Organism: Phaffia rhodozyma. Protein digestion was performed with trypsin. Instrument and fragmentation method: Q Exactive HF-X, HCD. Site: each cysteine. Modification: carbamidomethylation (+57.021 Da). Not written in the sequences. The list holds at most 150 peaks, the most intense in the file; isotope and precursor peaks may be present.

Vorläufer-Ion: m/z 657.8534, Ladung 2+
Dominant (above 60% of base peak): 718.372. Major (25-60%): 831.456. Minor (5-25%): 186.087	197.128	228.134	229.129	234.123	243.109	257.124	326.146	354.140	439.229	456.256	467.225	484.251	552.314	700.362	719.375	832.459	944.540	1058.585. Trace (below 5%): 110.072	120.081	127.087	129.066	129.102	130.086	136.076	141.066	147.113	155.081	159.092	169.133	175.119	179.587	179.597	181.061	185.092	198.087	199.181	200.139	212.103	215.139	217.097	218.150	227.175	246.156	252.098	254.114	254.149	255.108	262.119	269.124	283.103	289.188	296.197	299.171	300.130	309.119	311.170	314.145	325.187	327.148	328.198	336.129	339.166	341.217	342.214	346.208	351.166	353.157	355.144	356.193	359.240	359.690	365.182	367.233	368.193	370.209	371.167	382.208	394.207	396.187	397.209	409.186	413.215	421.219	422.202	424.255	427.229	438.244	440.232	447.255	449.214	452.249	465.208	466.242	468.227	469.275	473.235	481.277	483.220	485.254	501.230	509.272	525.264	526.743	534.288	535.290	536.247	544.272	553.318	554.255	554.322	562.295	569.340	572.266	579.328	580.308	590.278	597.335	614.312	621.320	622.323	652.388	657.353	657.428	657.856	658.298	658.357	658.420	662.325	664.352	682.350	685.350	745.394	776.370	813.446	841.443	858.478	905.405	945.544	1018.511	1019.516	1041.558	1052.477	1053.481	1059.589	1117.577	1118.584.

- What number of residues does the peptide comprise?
  15 residues long.

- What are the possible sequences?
  GAGANIIPSSTGAAK (0.99)

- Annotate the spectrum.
  718.372,y8
831.456,y9
354.140,b5-NH3
467.225,b6-NH3
719.375,y8 isotope
186.087,b3
484.251,b6
1058.585,y11
944.540,y10
832.459,y9 isotope
229.129,a4
243.109,GAN internal
456.256,a6
700.362,y8-H2O
257.124,b4
228.134,NI internal
501.230,PSSTGA internal
580.308,b7-NH3
356.193,GANI internal
534.288,y6
129.066,b2
597.335,b7
371.167,b5
346.208,y4
621.320,y7
200.139,y2-H2O
447.255,y5
466.242,b6-H2O
569.340,a7
328.198,y4-H2O
945.544,y10 isotope
299.171,ANI internal
813.446,y9-H2O
129.102,y1-H2O
1059.589,y11 isotope
147.113,y1
218.150,y2
468.227,b6-NH3 isotope
579.328,b7-H2O
353.157,b5-H2O
341.217,NII internal
289.188,y3
359.690,y8++
657.856,precursor++
658.357,precursor++ isotope
314.145,AGAN internal
355.144,b5-NH3 isotope
130.086,y1-NH3
485.254,b6 isotope
185.092,PS internal
199.181,II-CO internal
535.290,y6 isotope
227.175,II internal
1041.558,y11-NH3
622.323,y7 isotope

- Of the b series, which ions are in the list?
  b2, b3, b4, b5, b6 and b7.

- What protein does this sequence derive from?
  Glyceraldehyde-3-phosphate dehydrogenase (GPD, O13507), residues 200 to 214 (shared; other genes: 1).